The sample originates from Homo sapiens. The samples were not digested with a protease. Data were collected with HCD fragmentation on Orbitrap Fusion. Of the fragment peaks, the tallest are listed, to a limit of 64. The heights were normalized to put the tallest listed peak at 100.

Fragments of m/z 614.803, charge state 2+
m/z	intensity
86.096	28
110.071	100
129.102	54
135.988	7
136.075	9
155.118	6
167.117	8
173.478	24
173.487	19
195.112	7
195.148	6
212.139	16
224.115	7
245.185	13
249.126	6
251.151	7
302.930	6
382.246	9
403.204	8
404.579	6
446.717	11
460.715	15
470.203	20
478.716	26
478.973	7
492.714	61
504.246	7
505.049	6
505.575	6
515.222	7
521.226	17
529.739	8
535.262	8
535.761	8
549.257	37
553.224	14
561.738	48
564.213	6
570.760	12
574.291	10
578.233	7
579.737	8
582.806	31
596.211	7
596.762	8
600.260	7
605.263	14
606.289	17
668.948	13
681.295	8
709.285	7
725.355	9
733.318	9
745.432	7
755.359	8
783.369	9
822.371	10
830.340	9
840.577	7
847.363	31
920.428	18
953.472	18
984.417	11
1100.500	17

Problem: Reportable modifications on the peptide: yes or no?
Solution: Yes. Modification(s): oxidation on M2.

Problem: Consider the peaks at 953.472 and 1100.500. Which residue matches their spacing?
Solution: The gap comes to 147.028. The residue that fits is methionine (M) with oxidation, residue mass 147.035.

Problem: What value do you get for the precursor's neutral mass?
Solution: Subtract 1.00728 from the m/z and multiply the result by 2: 1227.591 Da.

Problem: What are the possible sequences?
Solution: KM(+15.99)LDDNNHLI
Match confidence: 99%
Other contenders: -

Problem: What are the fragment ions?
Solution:
- 86.096: imm L/I
- 110.071: imm H
- 212.139: b2-CH4SO
- 245.185: y2
- 382.246: y3
- 492.714: b8(2+)
- 504.246: b4
- 549.257: b9(2+)
- 582.806: precursor-CH4SO(2+)
- 606.289: precursor-NH3(2+)
- 725.355: y6
- 733.318: b6
- 822.371: y7-H2O
- 830.340: b7-NH3
- 847.363: b7
- 920.428: b8-CH4SO
- 953.472: y8
- 984.417: b8
- 1100.500: y9

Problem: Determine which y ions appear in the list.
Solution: y2, y3, y6, y8 and y9.

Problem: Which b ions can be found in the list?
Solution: b4, b6, b7, b8 and b9.

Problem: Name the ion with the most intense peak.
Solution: At m/z 110.071: imm H, corresponding to the immonium ion of histidine.